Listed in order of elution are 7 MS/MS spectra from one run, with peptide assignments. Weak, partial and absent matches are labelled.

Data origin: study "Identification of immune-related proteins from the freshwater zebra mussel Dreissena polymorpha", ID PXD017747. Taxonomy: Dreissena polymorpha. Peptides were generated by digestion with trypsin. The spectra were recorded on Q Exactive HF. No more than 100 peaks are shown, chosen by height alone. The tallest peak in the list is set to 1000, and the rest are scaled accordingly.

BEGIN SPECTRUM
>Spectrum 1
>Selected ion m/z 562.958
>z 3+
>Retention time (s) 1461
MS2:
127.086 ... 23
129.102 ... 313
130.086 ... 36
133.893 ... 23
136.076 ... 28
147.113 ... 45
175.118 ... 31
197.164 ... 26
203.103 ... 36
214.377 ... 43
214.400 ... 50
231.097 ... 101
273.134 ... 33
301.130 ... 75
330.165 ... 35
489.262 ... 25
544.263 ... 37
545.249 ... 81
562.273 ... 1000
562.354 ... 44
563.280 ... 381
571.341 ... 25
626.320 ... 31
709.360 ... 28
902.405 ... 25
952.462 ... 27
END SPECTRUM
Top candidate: KLTEVVNEM(ox)HENVK at M+1 [90%]
Theoretical neutral mass: 1684.8454 Da
Intensity explained: 20%
Bonds covered: 5 of 13
Measured neutral mass: 1685.852 Da (M+1 peak)
Matched peaks: 129.102 y1-H2O, 130.086 y1-NH3, 147.113 y1, 489.262 y4, 571.341 b5, 626.320 y5, 709.360 y6-CH4SO, 902.405 y7

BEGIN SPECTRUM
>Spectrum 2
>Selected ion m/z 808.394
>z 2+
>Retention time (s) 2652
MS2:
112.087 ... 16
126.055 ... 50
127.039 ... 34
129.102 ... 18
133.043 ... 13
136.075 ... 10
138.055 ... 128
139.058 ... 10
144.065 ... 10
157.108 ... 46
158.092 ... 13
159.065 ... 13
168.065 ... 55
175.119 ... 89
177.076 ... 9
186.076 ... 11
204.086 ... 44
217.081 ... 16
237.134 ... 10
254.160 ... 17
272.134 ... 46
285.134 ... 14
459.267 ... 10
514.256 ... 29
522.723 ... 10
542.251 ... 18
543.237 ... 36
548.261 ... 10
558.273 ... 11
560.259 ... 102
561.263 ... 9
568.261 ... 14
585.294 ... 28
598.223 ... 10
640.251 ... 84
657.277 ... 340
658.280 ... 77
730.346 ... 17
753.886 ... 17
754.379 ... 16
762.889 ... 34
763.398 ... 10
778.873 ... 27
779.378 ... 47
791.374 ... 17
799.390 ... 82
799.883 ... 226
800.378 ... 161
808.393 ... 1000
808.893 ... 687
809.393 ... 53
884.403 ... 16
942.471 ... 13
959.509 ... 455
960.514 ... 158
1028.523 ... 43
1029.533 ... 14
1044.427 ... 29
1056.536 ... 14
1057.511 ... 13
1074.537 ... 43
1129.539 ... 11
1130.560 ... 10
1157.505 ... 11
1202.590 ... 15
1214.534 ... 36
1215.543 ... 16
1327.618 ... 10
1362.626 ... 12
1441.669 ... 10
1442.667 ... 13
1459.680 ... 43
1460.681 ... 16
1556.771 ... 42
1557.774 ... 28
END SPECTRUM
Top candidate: RPC(cam)QN(deam)GGIC(cam)LGLNR [99%]
Theoretical neutral mass: 1614.7719 Da
Intensity explained: 80%
Bonds covered: 11 of 13
Measured neutral mass: 1614.773 Da
Matched peaks: 112.087 imm. R-NH3, 133.043 imm. C(cam), 157.108 y1-H2O, 158.092 y1-NH3, 175.119 y1, 237.134 b2-NH3, 254.160 b2, 272.134 y2-NH3, 459.267 y4, 514.256 a4, 522.723 b9++, 542.251 b4, 640.251 b5-NH3, 657.277 b5, 658.280 b5 isotope, 730.346 y13++, 799.390 p-H2O++, 799.883 p-NH3++, 800.378 p-NH3++ isotope, 808.393 p++, 808.893 p++ isotope, 809.393 p++ 2nd isotope, 884.403 b8, 959.509 y9, 960.514 y9 isotope, 1044.427 b9, 1057.511 y10-NH3, 1074.537 y10, 1202.590 y11, 1214.534 b11, 1215.543 b11 isotope, 1327.618 b12, 1362.626 y12, 1441.669 b13, 1442.667 b13 isotope, 1459.680 y13, 1460.681 y13 isotope

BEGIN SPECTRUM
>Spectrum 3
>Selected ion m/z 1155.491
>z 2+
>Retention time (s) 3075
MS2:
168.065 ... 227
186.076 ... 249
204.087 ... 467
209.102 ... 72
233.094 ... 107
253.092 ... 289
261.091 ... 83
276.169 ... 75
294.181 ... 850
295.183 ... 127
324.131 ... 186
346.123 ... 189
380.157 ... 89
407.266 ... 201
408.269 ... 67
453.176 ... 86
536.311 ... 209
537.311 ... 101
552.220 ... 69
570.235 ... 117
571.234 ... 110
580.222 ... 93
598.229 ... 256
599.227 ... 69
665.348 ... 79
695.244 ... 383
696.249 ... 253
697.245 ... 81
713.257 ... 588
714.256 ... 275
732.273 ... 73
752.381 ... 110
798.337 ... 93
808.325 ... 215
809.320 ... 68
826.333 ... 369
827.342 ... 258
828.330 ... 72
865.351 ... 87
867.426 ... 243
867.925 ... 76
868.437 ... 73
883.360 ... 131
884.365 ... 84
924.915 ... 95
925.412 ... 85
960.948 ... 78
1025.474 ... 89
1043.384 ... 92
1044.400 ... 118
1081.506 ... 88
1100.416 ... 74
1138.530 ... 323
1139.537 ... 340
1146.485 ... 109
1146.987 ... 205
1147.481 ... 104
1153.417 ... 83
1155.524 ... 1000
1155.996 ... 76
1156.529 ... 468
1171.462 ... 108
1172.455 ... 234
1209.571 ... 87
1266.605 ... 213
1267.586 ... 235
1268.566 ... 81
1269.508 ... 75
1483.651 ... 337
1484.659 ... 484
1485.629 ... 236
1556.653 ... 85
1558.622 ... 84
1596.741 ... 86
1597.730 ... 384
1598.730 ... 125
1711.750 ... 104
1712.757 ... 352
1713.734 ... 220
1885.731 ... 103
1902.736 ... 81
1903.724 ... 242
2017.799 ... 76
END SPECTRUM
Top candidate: EMEAHDLGC(cam)GAGGGTNSEEIFK at M+1 [90%]
Theoretical neutral mass: 2307.9736 Da
Intensity explained: 64%
Bonds covered: 15 of 21
Measured neutral mass: 2308.967 Da (M+1 peak)
Matched peaks: 209.102 int AH, 233.094 a2, 253.092 int HD, 261.091 b2, 276.169 y2-H2O, 294.181 y2, 295.183 y2 isotope, 324.131 int AHD, 346.123 int SEE, 407.266 y3, 408.269 y3 isotope, 453.176 int EAHD, 536.311 y4, 537.311 y4 isotope, 570.235 a5, 571.234 a5 isotope, 580.222 b5-H2O, 598.229 b5, 599.227 b5 isotope, 665.348 y5, 695.244 b6-H2O, 696.249 b6-H2O isotope, 713.257 b6, 714.256 b6 isotope, 752.381 y6, 808.325 b7-H2O, 826.333 b7, 827.342 b7 isotope, 865.351 b8-H2O, 883.360 b8, 884.365 b8 isotope, 924.915 y18++, 925.412 y18++ isotope, 1043.384 b9, 1081.506 y10, 1100.416 b10, 1138.530 y11, 1139.537 y11 isotope, 1146.485 p-NH3++, 1146.987 p-NH3++ isotope, 1147.481 p-NH3++ 2nd isotope, 1153.417 b11-H2O, 1171.462 b11, 1209.571 y12, 1266.605 y13, 1483.651 y15, 1484.659 y15 isotope, 1596.741 y16, 1711.750 y17, 1712.757 y17 isotope, 1885.731 b19-NH3, 1902.736 b19, 1903.724 b19 isotope

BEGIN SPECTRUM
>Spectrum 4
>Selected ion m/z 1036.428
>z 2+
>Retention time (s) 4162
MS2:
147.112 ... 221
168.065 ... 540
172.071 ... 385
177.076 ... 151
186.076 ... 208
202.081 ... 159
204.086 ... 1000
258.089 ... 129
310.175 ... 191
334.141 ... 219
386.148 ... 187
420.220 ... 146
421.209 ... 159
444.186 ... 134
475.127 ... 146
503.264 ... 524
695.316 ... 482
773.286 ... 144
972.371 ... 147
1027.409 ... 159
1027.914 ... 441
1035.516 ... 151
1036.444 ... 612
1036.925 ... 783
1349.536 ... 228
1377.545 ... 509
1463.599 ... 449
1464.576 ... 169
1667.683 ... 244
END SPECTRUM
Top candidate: EGFAGFSC(cam)EIEQPC(cam)QYK with a sodium ion in place of a proton (+21.982 Da); the site is not settled [40%]; something unlisted [60%]
Measured neutral mass: 2070.841 Da
Matched peaks: 147.112 y1, 258.089 int PC(cam), 310.175 y2, 334.141 b3, 386.148 int QPC(cam), 421.209 y3-NH3, 444.186 b5-H2O, 695.316 y5, 1027.409 p-H2O++, 1027.914 p-NH3++, 1377.545 b12, 1463.599 y11, 1667.683 y13

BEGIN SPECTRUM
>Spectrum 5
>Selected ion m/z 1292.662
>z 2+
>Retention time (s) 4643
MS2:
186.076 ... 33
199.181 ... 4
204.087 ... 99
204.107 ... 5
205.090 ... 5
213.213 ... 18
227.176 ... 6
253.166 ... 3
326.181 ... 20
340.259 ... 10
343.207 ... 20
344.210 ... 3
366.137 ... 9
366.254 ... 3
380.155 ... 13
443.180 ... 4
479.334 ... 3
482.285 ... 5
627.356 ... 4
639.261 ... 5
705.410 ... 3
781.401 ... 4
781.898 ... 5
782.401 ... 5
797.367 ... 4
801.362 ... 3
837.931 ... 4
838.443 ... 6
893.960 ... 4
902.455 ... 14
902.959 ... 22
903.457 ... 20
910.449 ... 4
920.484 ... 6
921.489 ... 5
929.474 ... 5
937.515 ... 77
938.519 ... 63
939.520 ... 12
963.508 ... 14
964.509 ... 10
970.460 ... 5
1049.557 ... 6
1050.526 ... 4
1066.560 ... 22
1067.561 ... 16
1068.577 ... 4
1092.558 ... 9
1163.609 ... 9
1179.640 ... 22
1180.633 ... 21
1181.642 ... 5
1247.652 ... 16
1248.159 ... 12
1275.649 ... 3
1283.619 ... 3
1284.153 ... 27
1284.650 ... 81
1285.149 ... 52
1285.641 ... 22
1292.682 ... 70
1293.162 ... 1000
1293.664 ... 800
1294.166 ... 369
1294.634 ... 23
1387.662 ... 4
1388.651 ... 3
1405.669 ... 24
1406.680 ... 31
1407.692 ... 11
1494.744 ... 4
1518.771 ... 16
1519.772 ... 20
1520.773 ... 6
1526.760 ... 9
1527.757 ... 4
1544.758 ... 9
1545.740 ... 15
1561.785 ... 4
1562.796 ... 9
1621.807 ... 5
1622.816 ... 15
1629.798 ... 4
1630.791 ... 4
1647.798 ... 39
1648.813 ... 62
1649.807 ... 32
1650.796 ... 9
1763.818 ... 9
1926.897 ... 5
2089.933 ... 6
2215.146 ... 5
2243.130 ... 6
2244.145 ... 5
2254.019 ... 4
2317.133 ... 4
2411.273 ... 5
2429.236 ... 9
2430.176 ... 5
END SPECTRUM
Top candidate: RLILYYDEIPSEEVC(cam)VYVPAR [90%]
Theoretical neutral mass: 2583.3043 Da
Intensity explained: 22%
Bonds covered: 6 of 20
Measured neutral mass: 2583.309 Da
Termini: one end was not made by the enzyme
Matched peaks: 253.166 b2-NH3, 326.181 y3-NH3, 340.259 int LIL, 343.207 y3, 344.210 y3 isotope, 366.254 b3-NH3, 443.180 int PSEE, 479.334 b4-NH3, 920.484 b7-NH3, 921.489 b7-NH3 isotope, 937.515 b7, 938.519 b7 isotope, 939.520 b7 2nd isotope, 963.508 y8, 964.509 y8 isotope, 1066.560 b8, 1067.561 b8 isotope, 1092.558 y9, 1179.640 b9, 1180.633 b9 isotope, 1181.642 b9 2nd isotope, 1284.153 p-NH3++, 1284.650 p-NH3++ isotope, 1285.149 p-NH3++ 2nd isotope, 1285.641 p-NH3++ 3rd isotope, 1387.662 y12-H2O, 1405.669 y12, 1406.680 y12 isotope, 1407.692 y12 2nd isotope, 1518.771 y13, 1519.772 y13 isotope, 1520.773 y13 2nd isotope, 1621.807 b13, 1629.798 y14-H2O, 1630.791 y14-H2O isotope, 1647.798 y14, 1648.813 y14 isotope, 1649.807 y14 2nd isotope

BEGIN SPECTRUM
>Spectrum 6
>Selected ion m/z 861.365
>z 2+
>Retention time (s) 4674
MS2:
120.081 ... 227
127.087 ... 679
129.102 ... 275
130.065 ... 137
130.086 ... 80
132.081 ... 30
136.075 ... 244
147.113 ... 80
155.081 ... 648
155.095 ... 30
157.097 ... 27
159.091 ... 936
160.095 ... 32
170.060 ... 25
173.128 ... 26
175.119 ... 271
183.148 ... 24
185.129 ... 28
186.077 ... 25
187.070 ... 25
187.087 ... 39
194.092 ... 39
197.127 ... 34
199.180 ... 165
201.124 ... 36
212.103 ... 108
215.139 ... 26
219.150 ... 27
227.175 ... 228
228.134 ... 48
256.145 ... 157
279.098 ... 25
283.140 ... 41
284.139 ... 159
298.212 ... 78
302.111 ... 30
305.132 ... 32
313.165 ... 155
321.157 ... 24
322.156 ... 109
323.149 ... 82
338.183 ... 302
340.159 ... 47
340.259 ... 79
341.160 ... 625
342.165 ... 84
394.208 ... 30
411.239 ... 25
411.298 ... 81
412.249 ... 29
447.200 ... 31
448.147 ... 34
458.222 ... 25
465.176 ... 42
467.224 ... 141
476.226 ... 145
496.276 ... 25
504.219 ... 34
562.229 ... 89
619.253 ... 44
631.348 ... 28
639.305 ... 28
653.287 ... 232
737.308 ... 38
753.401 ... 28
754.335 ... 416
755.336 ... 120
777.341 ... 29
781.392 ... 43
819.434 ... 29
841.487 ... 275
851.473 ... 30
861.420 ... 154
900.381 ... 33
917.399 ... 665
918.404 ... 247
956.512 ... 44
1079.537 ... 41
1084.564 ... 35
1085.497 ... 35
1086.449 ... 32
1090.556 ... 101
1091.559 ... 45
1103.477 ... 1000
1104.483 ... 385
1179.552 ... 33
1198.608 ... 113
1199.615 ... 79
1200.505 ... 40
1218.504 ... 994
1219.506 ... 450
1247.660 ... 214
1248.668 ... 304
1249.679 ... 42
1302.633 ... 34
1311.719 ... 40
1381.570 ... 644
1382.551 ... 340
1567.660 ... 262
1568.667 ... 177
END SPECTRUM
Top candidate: no peptide assigned
Measured neutral mass: 1720.715 Da

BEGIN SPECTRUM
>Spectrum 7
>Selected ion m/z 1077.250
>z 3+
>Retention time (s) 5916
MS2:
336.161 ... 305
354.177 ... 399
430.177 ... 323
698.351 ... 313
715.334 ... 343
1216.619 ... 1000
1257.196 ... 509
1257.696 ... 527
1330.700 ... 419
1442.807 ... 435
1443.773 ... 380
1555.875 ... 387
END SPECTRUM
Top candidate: GPSGMWVGFNVIDKALLLLNNENILKEDK at M+2 [60%]; something unlisted [40%]
Measured neutral mass: 3228.728 Da (M+2 peak)
Matched peaks: 430.177 b5, 715.334 b7, 1216.619 y10, 1257.196 y22++, 1257.696 y22++ isotope, 1442.807 y12, 1555.875 y13